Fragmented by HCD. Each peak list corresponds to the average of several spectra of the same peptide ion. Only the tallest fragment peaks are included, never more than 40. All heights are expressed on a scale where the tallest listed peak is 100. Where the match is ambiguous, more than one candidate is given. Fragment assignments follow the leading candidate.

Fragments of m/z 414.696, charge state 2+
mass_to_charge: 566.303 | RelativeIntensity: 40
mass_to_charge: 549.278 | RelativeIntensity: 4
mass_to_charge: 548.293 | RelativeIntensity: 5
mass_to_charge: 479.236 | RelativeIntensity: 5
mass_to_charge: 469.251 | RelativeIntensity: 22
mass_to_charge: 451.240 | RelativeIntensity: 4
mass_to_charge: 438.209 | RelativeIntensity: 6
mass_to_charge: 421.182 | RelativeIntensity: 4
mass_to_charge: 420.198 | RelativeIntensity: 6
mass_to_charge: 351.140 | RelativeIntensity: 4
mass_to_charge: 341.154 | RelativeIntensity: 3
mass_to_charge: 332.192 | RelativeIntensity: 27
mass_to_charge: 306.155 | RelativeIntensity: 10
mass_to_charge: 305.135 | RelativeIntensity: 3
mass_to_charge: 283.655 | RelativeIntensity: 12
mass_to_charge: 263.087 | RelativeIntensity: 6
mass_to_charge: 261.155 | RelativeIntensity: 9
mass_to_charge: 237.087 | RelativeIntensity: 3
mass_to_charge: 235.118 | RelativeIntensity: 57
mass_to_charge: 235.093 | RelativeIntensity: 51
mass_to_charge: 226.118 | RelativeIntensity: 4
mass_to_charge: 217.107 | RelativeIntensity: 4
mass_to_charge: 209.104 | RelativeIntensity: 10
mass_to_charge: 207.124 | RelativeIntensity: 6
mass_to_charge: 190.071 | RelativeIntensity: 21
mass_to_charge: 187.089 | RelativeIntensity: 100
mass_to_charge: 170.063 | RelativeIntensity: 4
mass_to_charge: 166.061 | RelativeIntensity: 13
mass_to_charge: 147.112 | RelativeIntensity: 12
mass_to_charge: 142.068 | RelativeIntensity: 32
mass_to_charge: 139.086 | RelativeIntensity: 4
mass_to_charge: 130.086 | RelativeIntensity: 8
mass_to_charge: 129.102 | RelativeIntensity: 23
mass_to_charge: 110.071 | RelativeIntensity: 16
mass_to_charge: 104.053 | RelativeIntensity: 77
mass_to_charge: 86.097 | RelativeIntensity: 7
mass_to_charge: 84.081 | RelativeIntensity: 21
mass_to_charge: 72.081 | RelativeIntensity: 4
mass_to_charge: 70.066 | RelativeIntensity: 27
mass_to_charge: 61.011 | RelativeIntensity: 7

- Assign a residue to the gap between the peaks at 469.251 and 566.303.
  The gap equals 97.052 and corresponds to proline (P), which has a residue mass of 97.053.

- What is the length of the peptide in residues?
  The peptide is 7 residues long.

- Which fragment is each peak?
  147.112 y1
261.155 y2
332.192 y3
469.251 y4
566.303 y5
283.655 y5^2+
263.087 b2
129.102 y1-H2O
130.086 y1-NH3
451.240 y4-H2O
549.278 y5-NH3
235.093 a2
207.124 internal PH-CO
209.104 internal HA
235.118 internal PH
306.155 internal PHA
420.198 internal PHAN
70.066 immonium P
84.081 immonium K-NH3
104.053 immonium M
110.071 immonium H

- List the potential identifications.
  MMPHANK, near certain